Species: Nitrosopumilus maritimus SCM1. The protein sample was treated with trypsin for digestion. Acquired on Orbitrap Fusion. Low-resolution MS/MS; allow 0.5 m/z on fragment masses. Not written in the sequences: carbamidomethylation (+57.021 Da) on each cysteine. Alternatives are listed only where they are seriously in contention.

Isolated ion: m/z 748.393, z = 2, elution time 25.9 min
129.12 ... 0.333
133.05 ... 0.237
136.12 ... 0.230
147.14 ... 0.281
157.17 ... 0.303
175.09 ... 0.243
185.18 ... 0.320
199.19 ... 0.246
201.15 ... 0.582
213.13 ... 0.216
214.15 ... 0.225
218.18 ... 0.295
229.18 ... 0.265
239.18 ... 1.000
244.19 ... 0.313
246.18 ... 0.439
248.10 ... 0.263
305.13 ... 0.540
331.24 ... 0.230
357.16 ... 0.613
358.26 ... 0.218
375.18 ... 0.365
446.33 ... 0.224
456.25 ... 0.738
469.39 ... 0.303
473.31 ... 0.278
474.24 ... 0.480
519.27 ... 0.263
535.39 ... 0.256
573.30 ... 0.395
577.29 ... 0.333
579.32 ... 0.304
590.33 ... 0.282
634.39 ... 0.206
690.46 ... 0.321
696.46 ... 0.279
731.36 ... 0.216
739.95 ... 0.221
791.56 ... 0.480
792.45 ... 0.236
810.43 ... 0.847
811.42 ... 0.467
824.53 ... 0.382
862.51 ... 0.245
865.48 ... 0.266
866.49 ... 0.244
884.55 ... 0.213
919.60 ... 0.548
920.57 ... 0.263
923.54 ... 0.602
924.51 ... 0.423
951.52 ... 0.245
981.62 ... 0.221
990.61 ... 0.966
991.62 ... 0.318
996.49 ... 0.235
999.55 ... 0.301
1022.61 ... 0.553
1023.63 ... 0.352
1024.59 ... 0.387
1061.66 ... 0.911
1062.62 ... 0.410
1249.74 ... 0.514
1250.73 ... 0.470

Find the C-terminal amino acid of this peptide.
That is lysine (K).

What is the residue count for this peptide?
13 residues in total.

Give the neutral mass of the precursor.
First m/z − 1.00728, then × 2: 1494.771 Da.

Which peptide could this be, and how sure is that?
DLENSIQDHIIAK
Estimated probability: 99%

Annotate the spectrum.
a2 201.15
y9 1024.59
y7 824.53
y1-18 129.12
y8^2 469.39
y2 218.18
y1 147.14
y6 696.46
b2 229.18
y3 331.24
y11^2 634.39

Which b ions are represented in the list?
b2.

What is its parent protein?
PEBP family protein (Nmar_0074, A9A113), residues 127 to 139.

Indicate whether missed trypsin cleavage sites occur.
The peptide contains none.